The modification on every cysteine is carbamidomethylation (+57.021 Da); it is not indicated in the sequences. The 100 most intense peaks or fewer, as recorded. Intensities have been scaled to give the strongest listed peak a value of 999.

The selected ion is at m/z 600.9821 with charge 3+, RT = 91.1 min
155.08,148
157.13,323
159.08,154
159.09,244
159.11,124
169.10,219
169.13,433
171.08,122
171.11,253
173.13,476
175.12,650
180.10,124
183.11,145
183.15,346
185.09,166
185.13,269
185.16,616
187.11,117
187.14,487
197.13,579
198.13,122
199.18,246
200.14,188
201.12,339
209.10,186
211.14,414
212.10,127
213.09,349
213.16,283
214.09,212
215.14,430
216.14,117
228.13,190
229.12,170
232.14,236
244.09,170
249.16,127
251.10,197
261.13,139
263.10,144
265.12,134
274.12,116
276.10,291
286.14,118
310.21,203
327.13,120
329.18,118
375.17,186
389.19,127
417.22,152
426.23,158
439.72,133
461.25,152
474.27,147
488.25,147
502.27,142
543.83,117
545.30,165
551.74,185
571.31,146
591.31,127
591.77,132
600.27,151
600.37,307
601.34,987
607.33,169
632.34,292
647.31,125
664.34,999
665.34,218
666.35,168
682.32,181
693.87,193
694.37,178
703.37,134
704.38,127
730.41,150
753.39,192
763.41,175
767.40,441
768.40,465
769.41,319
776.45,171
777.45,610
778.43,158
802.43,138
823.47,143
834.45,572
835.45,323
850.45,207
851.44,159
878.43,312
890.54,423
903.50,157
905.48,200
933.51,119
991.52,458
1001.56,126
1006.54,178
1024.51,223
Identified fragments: 175.12 (y1 +R), 607.33 (y5), 664.34 (y6 +G), 834.45 (y8 +GL), 905.48 (y9 +A), 1006.54 (y10 +T), 768.40 (y15^2), 209.10 (b2 +AH), 682.32 (b7), 1024.51 (b11), 502.27 (y4-18), 647.31 (y6-17), 878.43 (b9-18), 439.72 (b9-18^2), 228.13 (internal GLG), 665.34 (y6 13C), 835.45 (y8 13C)
Candidate: AHGVDTTLTAGLGSTLMR
Certainty: 0.99
Not ruled out: none
Mods: none | Error: +2.5 ppm | Bonds covered: 10 of 17 | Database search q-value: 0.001 | Protein match: Substrate-binding region of ABC-type glycine betaine transport system: QATfamily (Rmet_0800, Q1LQ90) | Location: 70-87

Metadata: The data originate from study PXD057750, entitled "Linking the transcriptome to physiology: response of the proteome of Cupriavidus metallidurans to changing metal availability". Origin (species): Cupriavidus metallidurans CH34. Sample conditions: medium: Tris-buffered mineral salt medium with sodium gluconate. Enzymatic digestion was performed using trypsin. The instrument was Orbitrap Exploris 480, and the fragmentation method was HCD.